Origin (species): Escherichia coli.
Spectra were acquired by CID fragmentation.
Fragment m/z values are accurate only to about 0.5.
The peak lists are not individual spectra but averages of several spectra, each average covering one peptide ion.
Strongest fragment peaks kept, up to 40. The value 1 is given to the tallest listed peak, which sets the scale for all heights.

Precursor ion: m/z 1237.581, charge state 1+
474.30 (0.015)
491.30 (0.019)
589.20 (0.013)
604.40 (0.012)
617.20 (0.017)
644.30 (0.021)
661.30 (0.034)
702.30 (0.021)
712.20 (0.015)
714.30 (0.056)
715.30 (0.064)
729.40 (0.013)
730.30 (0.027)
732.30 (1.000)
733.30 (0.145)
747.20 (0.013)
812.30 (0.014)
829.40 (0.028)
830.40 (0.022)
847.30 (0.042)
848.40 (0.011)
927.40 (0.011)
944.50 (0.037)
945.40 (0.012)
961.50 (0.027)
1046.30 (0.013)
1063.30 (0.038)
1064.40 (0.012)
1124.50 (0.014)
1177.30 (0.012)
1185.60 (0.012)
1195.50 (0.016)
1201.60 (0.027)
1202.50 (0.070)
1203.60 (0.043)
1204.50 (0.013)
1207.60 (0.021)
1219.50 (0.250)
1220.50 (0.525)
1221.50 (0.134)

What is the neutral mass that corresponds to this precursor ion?
Computed: 1236.574 Da. Method: (m/z − 1.00728) × 1.

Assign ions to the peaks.
661.30 y6, 732.30 y7 +A, 1219.50 precursor-H2O, 1220.50 precursor-NH3, 733.30 y7 iso1

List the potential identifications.
LYNDAGISNDR [99%]

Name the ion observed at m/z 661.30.
Ion: y6. m/z: 661.30. Corresponds to the last 6 residues (GISNDR), charge 1+.